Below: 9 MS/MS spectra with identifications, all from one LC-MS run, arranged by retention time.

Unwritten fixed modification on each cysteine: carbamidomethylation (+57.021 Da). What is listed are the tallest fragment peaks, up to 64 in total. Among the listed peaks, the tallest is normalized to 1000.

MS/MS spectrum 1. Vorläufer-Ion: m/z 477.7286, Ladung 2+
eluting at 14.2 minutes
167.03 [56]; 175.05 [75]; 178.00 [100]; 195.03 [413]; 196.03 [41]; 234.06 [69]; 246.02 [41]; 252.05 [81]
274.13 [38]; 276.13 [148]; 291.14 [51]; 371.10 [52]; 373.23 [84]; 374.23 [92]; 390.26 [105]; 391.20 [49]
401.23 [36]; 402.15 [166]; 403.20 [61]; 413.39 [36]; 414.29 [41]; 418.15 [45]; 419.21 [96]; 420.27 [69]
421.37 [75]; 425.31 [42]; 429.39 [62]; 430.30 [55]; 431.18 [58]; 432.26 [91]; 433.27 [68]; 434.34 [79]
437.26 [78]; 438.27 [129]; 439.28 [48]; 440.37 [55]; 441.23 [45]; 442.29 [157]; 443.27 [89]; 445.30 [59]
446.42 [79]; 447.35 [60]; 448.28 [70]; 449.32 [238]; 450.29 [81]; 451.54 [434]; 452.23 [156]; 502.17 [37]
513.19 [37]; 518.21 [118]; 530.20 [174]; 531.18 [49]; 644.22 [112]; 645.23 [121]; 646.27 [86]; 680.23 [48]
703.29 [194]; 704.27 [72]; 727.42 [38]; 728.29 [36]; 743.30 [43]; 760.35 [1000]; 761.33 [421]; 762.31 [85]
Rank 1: GHGGQQNTR
Reliability: 99%
Modifications: none
Annotation: 760.35 (y7) | 761.33 (y7 M+1) | 195.03 (b2) | 449.32 (y8(2+)) | 703.29 (y6) | 276.13 (y2) | 518.21 (y4) | 390.26 (y3) | 419.21 (b5-H2O) | 646.27 (y5) | 373.23 (y3-NH3) | 252.05 (b3) | 437.26 (b5) | 175.05 (y1) | 704.27 (y6 M+1) | 234.06 (b3-H2O) | 167.03 (a2) | 291.14 (b4-H2O) | 743.30 (y7-NH3)

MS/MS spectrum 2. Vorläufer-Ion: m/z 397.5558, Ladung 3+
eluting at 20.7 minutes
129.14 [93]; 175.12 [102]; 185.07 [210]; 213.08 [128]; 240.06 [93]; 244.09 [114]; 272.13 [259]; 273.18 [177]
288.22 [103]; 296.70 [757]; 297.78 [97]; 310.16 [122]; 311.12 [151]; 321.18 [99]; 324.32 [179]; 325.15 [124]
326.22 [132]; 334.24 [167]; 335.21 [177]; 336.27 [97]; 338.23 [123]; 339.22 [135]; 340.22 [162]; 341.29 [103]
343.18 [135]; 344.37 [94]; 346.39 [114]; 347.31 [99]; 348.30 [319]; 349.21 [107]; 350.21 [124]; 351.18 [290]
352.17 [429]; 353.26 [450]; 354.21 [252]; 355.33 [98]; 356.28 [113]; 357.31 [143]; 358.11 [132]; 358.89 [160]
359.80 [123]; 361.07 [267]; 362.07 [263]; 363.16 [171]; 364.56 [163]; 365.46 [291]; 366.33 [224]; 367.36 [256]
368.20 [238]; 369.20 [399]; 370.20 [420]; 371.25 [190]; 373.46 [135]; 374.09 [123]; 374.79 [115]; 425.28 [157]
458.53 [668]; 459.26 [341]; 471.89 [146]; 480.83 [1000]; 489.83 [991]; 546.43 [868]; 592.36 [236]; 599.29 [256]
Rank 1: VLEKEPHNPK
Reliability: 99%
Modifications: none
Source protein: peptidylprolyl isomerase (TCDM_09867, V5AP12)
Annotation: 489.83 (y8(2+)) | 546.43 (y9(2+)) | 296.70 (y5(2+)) | 599.29 (b5) | 592.36 (y5) | 425.28 (y7(2+)) | 213.08 (b2) | 244.09 (y2)

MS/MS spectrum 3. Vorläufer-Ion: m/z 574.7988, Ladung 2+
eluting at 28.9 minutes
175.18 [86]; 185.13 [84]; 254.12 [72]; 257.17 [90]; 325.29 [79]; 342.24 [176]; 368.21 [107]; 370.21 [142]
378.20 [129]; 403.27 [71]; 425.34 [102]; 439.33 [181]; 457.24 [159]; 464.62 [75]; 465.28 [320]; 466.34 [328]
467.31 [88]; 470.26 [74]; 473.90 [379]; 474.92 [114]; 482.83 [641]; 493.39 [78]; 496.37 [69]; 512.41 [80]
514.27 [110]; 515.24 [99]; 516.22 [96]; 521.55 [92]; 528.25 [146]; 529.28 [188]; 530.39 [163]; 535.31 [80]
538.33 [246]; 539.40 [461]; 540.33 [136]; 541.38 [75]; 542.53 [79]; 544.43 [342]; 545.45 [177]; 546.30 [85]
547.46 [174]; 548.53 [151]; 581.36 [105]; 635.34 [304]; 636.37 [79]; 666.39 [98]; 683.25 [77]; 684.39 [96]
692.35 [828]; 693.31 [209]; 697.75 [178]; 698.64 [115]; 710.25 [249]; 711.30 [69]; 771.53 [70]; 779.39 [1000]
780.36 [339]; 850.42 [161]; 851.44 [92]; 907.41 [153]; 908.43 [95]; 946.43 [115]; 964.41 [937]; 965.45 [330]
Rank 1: ALGGASGGLSSGSK
Reliability: 99%
Modifications: none
Source protein: 2-amino-3-ketobutyrate coenzyme A ligase, mitochondrial (TCDM_09537, V5BEA8)
Annotation: 779.39 (y9) | 964.41 (y12) | 692.35 (y8) | 482.83 (y12(2+)) | 539.40 (y13(2+)) | 780.36 (y9 M+1) | 965.45 (y12 M+1) | 465.28 (y5) | 635.34 (y7) | 693.31 (y8 M+1) | 439.33 (b6-H2O) | 342.24 (a5) | 850.42 (y10) | 457.24 (b6) | 907.41 (y11) | 370.21 (b5) | 378.20 (y4) | 946.43 (y12-H2O) | 514.27 (b7) | 666.39 (b9-H2O) | 684.39 (b9) | 908.43 (y11 M+1) | 851.44 (y10 M+1) | 185.13 (b2) | 636.37 (y7 M+1) | 771.53 (b10) | 496.37 (b7-H2O)

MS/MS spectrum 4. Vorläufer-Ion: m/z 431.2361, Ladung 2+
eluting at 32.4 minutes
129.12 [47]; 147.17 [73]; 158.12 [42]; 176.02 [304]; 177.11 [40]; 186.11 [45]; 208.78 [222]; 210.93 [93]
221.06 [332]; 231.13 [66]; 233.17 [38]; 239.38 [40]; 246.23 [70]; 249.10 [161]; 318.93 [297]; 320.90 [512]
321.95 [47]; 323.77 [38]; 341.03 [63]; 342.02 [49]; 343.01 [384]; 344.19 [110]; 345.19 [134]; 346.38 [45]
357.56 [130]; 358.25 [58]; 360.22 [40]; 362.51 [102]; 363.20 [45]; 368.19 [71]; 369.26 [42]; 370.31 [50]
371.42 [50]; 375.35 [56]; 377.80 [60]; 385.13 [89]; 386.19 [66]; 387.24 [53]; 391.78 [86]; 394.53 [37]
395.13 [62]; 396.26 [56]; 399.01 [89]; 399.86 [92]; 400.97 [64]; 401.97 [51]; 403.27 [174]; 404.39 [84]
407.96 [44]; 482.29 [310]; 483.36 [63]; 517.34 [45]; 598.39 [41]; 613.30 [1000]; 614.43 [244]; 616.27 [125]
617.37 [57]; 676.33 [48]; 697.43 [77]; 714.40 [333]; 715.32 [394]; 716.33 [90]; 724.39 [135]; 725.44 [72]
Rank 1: FTMHVVK
Reliability: 99%
Modifications: none
Annotation: 613.30 (y5) | 715.32 (b6) | 714.40 (y6) | 221.06 (a2) | 482.29 (y4) | 614.43 (y5 M+1) | 249.10 (b2) | 345.19 (y3) | 616.27 (b5) | 716.33 (b6 M+1) | 147.17 (y1) | 246.23 (y2) | 231.13 (b2-H2O) | 483.36 (y4 M+1) | 617.37 (b5 M+1) | 129.12 (y1-H2O) | 517.34 (b4)

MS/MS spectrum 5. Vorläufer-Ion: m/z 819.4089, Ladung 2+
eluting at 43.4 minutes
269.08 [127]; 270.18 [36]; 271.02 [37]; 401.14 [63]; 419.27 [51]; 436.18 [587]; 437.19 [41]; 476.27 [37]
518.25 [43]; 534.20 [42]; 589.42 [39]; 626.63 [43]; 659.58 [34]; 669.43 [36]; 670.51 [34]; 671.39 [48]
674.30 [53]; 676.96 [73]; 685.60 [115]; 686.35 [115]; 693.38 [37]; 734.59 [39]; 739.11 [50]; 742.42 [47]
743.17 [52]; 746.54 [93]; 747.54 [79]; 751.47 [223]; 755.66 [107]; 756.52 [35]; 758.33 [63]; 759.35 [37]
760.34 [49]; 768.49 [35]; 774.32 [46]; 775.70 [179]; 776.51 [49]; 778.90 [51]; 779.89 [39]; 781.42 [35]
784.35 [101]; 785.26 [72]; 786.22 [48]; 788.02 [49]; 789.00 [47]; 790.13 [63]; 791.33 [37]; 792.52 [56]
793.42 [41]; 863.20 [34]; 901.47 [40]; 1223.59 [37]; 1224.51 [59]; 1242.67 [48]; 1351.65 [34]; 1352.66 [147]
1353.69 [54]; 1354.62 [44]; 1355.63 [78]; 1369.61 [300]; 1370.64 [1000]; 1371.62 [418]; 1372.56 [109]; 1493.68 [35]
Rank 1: HMPTGTLTESWLHK
Reliability: 90%
Modifications: none
Source protein: Uncharacterized protein (TCDM_06825, V5BFQ6)
Annotation: 1369.61 (y12) | 1352.66 (y12-NH3) | 269.08 (b2) | 685.60 (y12(2+)) | 746.54 (b13(2+)) | 1353.69 (y12-NH3 M+1) | 1223.59 (b11-H2O) | 781.42 (y6-H2O) | 1351.65 (y12-H2O)

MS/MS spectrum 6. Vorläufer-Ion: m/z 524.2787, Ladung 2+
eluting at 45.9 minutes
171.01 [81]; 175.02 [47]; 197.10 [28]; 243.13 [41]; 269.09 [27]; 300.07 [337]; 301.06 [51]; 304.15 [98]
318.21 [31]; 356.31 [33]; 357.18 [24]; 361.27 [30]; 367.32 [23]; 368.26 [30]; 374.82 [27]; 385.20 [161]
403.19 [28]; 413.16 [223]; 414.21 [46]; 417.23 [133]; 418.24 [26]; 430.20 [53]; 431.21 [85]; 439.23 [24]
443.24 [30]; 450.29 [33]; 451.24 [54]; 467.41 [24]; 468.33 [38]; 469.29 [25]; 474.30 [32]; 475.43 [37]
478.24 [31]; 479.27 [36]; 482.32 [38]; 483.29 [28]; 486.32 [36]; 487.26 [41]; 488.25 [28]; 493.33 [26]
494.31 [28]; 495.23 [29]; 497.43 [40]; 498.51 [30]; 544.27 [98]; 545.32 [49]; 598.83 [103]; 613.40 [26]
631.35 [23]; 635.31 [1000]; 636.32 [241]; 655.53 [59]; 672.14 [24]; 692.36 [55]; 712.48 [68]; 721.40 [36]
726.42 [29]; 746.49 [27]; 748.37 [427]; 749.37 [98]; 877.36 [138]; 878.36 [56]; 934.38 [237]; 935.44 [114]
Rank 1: IGEIMSIER
Reliability: 99%
Modifications: none
Source protein: 40S ribosomal protein S4 (rpS4-3, O62594)
Annotation: 635.31 (y5) | 748.37 (y6) | 300.07 (b3) | 636.32 (y5 M+1) | 934.38 (y8) | 413.16 (b4) | 385.20 (a4) | 877.36 (y7) | 417.23 (y3) | 935.44 (y8 M+1) | 304.15 (y2) | 749.37 (y6 M+1) | 544.27 (b5) | 171.01 (b2) | 878.36 (y7 M+1) | 175.02 (y1) | 414.21 (b4 M+1) | 487.26 (y4-NH3) | 418.24 (y3 M+1) | 631.35 (b6)

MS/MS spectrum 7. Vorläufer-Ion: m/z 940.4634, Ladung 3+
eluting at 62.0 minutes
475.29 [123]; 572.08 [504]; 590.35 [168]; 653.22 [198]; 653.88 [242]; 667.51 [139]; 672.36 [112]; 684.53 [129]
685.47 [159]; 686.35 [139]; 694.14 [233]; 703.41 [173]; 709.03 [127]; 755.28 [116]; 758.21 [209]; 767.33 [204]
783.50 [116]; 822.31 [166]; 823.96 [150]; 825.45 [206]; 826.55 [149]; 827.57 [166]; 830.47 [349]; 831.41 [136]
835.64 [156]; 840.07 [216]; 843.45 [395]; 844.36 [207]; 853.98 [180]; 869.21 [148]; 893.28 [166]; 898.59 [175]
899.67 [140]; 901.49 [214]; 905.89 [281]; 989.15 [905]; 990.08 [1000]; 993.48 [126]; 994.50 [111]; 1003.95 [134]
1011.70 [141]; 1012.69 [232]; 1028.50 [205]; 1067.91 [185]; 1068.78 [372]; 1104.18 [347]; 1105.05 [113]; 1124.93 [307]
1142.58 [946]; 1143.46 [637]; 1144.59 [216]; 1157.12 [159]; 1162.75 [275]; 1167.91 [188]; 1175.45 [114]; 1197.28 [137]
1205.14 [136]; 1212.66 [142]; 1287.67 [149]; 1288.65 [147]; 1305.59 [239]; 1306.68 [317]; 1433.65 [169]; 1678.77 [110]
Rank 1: EEQVQAGTPAYLVQYPQDVIDAQEK
Reliability: 90%
Modifications: none
Source protein: Uncharacterized protein (TCDM_00673, V5C1A8)
Annotation: 1142.58 (y10) | 989.15 (y17(2+)) | 1143.46 (y10 M+1) | 572.08 (y10(2+)) | 843.45 (b8) | 830.47 (b15-H2O(2+)) | 1305.59 (y11) | 694.14 (b13(2+)) | 758.21 (b14(2+) or y13-H2O(2+)) | 844.36 (b8 M+1) | 825.45 (b8-H2O) | 1028.50 (y9-NH3) | 767.33 (y13(2+)) | 1167.91 (y21(2+)) | 1067.91 (y19(2+)) | 703.41 (y6) | 1433.65 (y12) | 590.35 (y5) | 1287.67 (b12) | 1288.65 (b12 M+1) | 993.48 (b10-H2O) | 475.29 (y4)

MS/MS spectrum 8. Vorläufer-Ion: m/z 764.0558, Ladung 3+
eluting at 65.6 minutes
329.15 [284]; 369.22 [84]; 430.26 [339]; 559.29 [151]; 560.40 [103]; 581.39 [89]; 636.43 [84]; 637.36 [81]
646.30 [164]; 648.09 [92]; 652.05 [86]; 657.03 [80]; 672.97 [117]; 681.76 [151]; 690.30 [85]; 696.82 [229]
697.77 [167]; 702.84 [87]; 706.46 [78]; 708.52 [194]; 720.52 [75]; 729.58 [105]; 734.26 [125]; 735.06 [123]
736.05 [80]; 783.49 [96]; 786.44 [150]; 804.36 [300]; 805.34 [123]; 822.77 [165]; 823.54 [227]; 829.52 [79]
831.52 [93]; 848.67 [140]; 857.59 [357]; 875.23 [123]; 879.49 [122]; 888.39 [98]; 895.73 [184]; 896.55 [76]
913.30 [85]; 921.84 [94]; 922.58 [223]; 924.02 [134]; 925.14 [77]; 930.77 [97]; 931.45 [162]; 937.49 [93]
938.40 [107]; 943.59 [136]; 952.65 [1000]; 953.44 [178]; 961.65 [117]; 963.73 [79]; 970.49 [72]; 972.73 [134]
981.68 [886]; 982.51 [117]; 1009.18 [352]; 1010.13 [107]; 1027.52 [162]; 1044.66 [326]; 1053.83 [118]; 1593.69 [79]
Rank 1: ALAIGANTAMLGSMLAGTSETPGR
Reliability: 90%
Modifications: none
Source protein: Inosine-5'-monophosphate dehydrogenase (TCDM_09871, V5BDG8)
Annotation: 952.65 (y20-H2O(2+)) | 981.68 (b21(2+)) | 857.59 (b19-H2O(2+)) | 1009.18 (y21-H2O(2+)) | 430.26 (y4) | 1044.66 (y22-H2O(2+)) | 804.36 (y8) | 329.15 (y3) | 708.52 (b15(2+)) | 822.77 (b18(2+)) | 646.30 (y6) | 1027.52 (b11) | 931.45 (b20(2+)) | 559.29 (y5) | 786.44 (y8-H2O) | 924.02 (y19-H2O(2+)) | 805.34 (y8 M+1) | 1053.83 (y22(2+)) | 961.65 (y20(2+)) | 888.39 (y18-H2O(2+)) | 783.49 (b9) | 831.52 (y17-H2O(2+)) | 652.05 (b14(2+)) | 369.22 (b4) | 970.49 (y10-H2O)

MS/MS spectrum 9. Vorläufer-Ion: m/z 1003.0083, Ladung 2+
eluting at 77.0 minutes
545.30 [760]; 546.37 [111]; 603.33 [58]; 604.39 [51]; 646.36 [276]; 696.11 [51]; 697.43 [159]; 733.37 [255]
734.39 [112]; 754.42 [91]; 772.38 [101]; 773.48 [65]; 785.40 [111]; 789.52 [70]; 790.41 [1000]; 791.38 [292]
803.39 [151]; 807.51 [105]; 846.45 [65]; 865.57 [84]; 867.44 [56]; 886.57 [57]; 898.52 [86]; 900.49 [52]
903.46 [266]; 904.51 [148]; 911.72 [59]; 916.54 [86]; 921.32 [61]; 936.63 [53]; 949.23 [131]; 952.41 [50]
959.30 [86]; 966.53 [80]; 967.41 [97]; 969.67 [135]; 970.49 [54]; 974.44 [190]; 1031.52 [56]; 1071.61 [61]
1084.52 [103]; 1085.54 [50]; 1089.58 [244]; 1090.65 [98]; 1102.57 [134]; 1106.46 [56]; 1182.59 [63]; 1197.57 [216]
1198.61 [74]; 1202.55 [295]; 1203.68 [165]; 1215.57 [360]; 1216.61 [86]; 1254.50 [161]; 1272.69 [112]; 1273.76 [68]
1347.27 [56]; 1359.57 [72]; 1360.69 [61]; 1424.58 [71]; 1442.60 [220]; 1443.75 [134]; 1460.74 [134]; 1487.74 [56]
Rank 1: TCILDTVLDAIGSTPCIR
Reliability: 99%
Modifications: only the fixed ones
Annotation: 790.41 (y7) | 545.30 (y4) | 1215.57 (b11) | 1202.55 (y11) | 791.38 (y7 M+1) | 646.36 (y5) | 903.46 (y8) | 733.37 (y6) | 1089.58 (y10) | 1197.57 (b11-H2O) | 974.44 (y9) | 1203.68 (y11 M+1) | 803.39 (b7) | 904.51 (y8 M+1) | 1102.57 (b10) | 1460.74 (b14) | 1272.69 (b12) | 734.39 (y6 M+1) | 546.37 (y4 M+1) | 785.40 (b7-H2O) | 1084.52 (b10-H2O) | 772.38 (y7-H2O) | 1090.65 (y10 M+1) | 916.54 (b8) | 1216.61 (b11 M+1) | 898.52 (b8-H2O) | 1359.57 (b13) | 1273.76 (b12 M+1) | 773.48 (y7-H2O M+1) | 1071.61 (y10-H2O) | 1360.69 (b13 M+1) | 603.33 (b5) | 886.57 (y8-NH3) | 1031.52 (b9) | 952.41 (y17(2+))

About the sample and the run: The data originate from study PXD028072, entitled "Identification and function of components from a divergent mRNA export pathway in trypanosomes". Derived from Trypanosoma cruzi Dm28c. Sample details: strain: Dm28c; treatment: pull-down bait TcSub2. The protease here was trypsin. Measurements were performed with LTQ Orbitrap XL ETD as the instrument. MS2 resolution: low (0.5 m/z tolerance).